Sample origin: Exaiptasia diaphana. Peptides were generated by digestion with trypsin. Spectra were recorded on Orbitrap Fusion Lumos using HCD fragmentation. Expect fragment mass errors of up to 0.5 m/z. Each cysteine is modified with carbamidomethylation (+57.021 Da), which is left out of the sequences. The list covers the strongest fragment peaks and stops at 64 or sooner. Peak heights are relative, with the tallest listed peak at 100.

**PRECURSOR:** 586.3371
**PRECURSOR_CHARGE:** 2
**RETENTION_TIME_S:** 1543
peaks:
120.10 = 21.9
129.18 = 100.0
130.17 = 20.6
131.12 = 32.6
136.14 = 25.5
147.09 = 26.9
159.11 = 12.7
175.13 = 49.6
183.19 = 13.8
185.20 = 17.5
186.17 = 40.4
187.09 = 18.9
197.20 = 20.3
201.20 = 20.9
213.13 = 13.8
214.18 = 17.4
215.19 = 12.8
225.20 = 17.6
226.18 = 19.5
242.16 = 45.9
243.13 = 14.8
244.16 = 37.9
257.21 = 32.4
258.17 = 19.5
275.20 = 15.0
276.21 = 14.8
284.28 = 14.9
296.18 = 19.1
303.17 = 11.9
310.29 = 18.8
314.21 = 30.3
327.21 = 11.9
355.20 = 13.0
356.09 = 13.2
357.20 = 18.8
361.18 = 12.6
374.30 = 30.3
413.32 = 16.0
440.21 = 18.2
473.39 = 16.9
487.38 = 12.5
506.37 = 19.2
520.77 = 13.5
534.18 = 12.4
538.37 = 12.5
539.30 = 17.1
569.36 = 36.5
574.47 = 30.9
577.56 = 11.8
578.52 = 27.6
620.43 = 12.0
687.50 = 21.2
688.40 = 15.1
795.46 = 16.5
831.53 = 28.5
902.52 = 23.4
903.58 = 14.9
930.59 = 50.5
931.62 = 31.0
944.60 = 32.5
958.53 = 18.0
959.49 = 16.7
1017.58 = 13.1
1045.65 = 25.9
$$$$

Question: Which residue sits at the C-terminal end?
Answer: The residue is lysine (K).

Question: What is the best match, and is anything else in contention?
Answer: LQNEITVVQK
Probability correct: 99%
Also possible: -

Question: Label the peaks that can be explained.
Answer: {"129.18": "y1-H2O", "147.09": "y1", "214.18": "a2", "225.20": "b2-NH3", "242.16": "b2", "257.21": "y2-H2O", "275.20": "y2", "374.30": "y3", "473.39": "y4", "574.47": "y5", "577.56": "precursor-H2O++", "687.50": "y6", "930.59": "y8", "931.62": "y8 13C"}